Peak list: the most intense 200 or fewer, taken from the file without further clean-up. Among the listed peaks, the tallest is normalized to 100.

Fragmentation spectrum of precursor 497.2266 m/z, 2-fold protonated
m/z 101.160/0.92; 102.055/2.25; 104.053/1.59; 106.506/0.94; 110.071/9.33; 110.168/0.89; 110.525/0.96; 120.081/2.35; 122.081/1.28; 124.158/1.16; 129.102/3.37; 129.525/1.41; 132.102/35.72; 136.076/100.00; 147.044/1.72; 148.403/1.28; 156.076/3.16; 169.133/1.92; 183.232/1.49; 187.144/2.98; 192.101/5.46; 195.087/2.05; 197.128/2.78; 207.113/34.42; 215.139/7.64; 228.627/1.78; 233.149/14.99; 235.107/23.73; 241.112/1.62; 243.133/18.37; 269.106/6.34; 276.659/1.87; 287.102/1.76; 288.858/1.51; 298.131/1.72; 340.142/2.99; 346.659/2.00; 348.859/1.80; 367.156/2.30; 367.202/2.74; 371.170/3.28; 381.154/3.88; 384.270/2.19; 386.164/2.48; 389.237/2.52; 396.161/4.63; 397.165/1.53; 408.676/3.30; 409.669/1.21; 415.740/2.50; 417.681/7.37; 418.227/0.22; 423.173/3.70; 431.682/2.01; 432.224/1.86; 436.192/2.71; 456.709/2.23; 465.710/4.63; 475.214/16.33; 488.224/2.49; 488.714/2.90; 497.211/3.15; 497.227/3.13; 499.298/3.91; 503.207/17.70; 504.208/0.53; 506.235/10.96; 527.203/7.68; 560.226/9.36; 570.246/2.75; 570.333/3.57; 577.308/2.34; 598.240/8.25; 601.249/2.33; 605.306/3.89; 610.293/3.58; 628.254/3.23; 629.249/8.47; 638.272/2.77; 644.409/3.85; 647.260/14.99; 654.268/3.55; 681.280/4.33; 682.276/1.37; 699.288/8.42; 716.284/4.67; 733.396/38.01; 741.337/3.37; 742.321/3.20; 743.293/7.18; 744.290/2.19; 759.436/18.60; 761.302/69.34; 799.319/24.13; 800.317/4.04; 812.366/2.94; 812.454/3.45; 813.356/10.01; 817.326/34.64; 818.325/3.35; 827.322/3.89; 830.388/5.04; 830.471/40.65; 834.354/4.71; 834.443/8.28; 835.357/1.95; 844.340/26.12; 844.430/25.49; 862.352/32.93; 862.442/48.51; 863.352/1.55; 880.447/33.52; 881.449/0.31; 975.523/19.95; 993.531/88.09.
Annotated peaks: imm M (104.053), imm H (110.071), y1+ (132.102), imm Y (136.076), internal HG (195.087), a2+ (207.113), y2-H2O+ (215.139), y2+ (233.149), b2+ (235.107), internal MH-CO (241.112), internal MH (269.106), internal AMH (340.142), y7-H2O++ (371.170), b7++ (381.154), internal HGSN (396.161), internal AMHG (397.165), b8++ (431.682), a4+ (475.214), precursor-H2O++ (488.224), precursor-NH3++ (488.714), precursor++ (497.227), b4+ (503.207), b4+ iso1 (504.208), b5+ (560.226), y6-H2O+ (610.293), b6-H2O+ (629.249), b6+ (647.260), y7-H2O+ (741.337), y7-NH3+ (742.321), b7-H2O+ (743.293), b7-H2O+ iso1 (744.290), b7+ (761.302), y8-H2O+ (812.366), y8-NH3+ (813.356), y8+ (830.388), a8+ (834.354), a8+ iso1 (835.357), b8-H2O+ (844.340), b8+ (862.352), b8+ iso1 (863.352)
Match: YAMHGSNTL [0.99]
Mods: none
Formula: C42H64N12O14S
Theoretical neutral mass: 992.4386 Da
Precursor mass error: +0.1 ppm
Share of listed intensity explained: 46%
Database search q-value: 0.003
Protein match: CUB and sushi domain-containing protein 1 (CSMD1, Q96PZ7)
Protein positions: 1248-1256
Neutral mass: 992.439 Da
Order taken from the database: M3-H4
Likely interfering peptide: YADRVKEL/2 at m/z 497.27, with y3+ (389.237), b4+ (506.235), b5+ (605.306), y5+ (644.409), b6+ (733.396), y6+ (759.436), y7+ (830.471), b7+ (862.442)

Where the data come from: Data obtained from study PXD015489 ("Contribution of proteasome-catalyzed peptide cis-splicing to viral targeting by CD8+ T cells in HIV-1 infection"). Sample origin: Homo sapiens. The samples were not digested with a protease. Spectra from Orbitrap Fusion Lumos.